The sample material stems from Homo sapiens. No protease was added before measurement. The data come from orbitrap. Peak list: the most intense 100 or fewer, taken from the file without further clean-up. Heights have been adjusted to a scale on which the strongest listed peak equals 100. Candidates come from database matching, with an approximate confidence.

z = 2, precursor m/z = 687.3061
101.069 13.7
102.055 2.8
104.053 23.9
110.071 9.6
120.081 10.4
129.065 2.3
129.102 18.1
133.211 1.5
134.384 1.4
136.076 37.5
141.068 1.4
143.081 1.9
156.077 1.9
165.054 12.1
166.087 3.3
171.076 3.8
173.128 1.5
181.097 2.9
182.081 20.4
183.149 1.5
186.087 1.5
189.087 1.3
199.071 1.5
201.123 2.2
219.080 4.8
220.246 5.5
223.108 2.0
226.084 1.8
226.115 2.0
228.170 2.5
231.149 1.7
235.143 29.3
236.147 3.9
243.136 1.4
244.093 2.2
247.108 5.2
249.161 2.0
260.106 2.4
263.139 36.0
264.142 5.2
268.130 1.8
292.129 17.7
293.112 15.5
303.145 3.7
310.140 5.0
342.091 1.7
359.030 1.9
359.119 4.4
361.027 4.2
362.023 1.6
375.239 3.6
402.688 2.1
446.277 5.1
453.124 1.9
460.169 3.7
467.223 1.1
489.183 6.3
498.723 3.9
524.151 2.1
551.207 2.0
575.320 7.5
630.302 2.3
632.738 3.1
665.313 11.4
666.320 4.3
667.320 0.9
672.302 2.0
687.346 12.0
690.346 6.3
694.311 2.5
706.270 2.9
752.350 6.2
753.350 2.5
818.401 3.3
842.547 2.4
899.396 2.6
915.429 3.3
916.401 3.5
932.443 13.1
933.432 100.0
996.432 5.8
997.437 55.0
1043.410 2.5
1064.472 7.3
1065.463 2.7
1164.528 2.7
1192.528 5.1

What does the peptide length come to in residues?
It contains 11 residues.

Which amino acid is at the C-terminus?
Residue: tyrosine (Y).

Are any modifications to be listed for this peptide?
No, nothing to report.

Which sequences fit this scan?
KVFAEDQDMQY
Reliability: 99%
Runners-up: none

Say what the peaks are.
102.055 is imm. E, 104.053 is imm. M, 120.081 is imm. F, 136.076 is imm. Y, 182.081 is y1+, 228.170 is b2+, 244.093 is internal DQ, 260.106 is internal MQ, 292.129 is y2-H2O+, 293.112 is y2-NH3+, 310.140 is y2+, 359.119 is internal DQD, 375.239 is b3+, 446.277 is b4+, 467.223 is b8++, 575.320 is b5+, 690.346 is b6+, 818.401 is b7+, 915.429 is b8-H2O+, 916.401 is b8-NH3+, 933.432 is b8+, 1064.472 is b9+, 1192.528 is b10+

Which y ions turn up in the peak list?
y1 and y2.